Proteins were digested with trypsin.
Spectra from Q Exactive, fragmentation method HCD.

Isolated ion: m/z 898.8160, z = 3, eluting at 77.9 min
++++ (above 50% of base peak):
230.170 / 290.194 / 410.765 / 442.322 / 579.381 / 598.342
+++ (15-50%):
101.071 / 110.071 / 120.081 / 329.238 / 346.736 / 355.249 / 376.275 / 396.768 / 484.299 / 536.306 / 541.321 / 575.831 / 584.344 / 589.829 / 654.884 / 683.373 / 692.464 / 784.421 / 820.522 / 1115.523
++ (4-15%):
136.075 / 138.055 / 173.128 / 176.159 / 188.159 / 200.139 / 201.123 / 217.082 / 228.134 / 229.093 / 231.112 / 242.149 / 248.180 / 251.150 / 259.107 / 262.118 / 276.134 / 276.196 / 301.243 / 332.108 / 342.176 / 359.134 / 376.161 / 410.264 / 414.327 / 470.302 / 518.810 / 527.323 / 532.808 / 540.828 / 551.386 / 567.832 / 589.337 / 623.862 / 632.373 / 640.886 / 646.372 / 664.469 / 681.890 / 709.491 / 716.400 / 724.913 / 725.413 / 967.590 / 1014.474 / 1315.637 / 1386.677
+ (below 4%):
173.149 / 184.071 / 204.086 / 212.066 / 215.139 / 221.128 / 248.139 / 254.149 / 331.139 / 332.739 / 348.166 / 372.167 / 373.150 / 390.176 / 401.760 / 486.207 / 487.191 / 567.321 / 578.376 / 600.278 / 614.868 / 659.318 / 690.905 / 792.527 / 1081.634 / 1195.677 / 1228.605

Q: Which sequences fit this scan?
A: [TMT6plex]-VIHLQFNNIASITDDTFC[Carbamidomethyl]K[TMT6plex]
Conf.: 0.99
Other candidates: -

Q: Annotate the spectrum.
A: y(1) (376.275), y(2) (536.306), y(3) (683.373), y(4) (784.421), y(6) (1014.474), y(7) (1115.523), y(8) (1228.605), y(9) (1315.637), y(10) (1386.677), b(1) (329.238), b(2) (442.322), b(3) (579.381), b(3)^2 (290.194), b(4) (692.464), b(4)^2 (346.736), b(5) (820.522), b(5)^2 (410.765), b(6) (967.590), b(6)^2 (484.299), b(7) (1081.634), b(7)^2 (541.321), b(8) (1195.677), b(8)^2 (598.342), b(9)^2 (654.884), b(5)-H2O^2 (401.760), b(7)-NH3^2 (532.808), b(8)-H2O^2 (589.337), b(8)-NH3^2 (589.829), b(9)-NH3^2 (646.372), b(10)-NH3^2 (681.890), b(11)-H2O^2 (724.913), a(1) (301.243), a(2) (414.327), a(3) (551.386), a(4) (664.469), a(5) (792.527), internal-SI-CO (173.128), internal-NI-CO (200.139), internal-SI (201.123), internal-IT (215.139), internal-TD (217.082), internal-NI (228.134), internal-NN (229.093), internal-LQ (242.149), internal-QF-CO (248.139), internal-IH (251.150), internal-FN (262.118), internal-QF (276.134), internal-TDD (332.108), internal-NNI (342.176), internal-FNN (376.161), internal-QFN (390.176), imm Q (101.071), imm H (110.071), imm F (120.081), whole tag (230.170), b(11)-H2O^2 13C (725.413)

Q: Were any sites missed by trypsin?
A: Zero missed sites.

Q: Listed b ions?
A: b1, b2, b3, b4, b5, b6, b7, b8 and b9.

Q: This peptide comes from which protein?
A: Mimecan (OGN, P20774), residues 238 to 256.